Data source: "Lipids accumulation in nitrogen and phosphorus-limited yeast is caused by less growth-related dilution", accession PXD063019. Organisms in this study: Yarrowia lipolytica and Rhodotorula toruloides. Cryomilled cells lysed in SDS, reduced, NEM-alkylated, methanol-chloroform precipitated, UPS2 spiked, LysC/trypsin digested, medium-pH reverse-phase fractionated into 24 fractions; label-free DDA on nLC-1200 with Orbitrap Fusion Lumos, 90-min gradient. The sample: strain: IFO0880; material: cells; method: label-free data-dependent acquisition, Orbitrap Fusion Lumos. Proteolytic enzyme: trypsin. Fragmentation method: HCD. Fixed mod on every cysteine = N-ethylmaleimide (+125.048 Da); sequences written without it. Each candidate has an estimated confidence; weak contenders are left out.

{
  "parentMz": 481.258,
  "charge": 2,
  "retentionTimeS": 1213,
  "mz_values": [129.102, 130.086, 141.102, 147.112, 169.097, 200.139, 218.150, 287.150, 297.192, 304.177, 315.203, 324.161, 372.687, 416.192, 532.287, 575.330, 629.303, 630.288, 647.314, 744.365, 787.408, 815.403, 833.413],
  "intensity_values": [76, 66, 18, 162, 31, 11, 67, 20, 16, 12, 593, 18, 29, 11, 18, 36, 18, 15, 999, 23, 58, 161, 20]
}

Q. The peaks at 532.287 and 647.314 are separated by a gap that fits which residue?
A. Gap of 115.027 observed, consistent with residue mass 115.027 for aspartate (D).

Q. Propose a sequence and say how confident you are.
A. FREVDPAK
Confidence in the match: confident

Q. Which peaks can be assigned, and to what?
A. y(1)-H2O at 129.10, y(1)-NH3 at 130.09, int(PA-CO) at 141.10, y(1) at 147.11, int(PA) at 169.10, y(2)-H2O at 200.14, y(2) at 218.15, b(2)-NH3 at 287.15, y(3)-H2O at 297.19, b(2) at 304.18, y(3) at 315.20, b(5)²⁺ at 324.16, b(6)²⁺ at 372.69, b(3)-NH3 at 416.19, b(4) at 532.29, b(5)-H2O at 629.30, b(5)-NH3 at 630.29, b(5) at 647.31, b(6) at 744.37, a(7) at 787.41, b(7) at 815.40

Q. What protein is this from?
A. FGENESH: predicted gene_2.382 protein (FGENESH: predicted gene_2.382, A0A0K3C9N9, Rhodotorula toruloides), residues 75 to 82; the same sequence is also encoded elsewhere (other genes: 3).

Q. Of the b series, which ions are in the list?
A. b2, b4, b5, b6 and b7.

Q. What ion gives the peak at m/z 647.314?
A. It is b(5) at m/z 647.314: the first 5 residues (FREVD), charge 1+.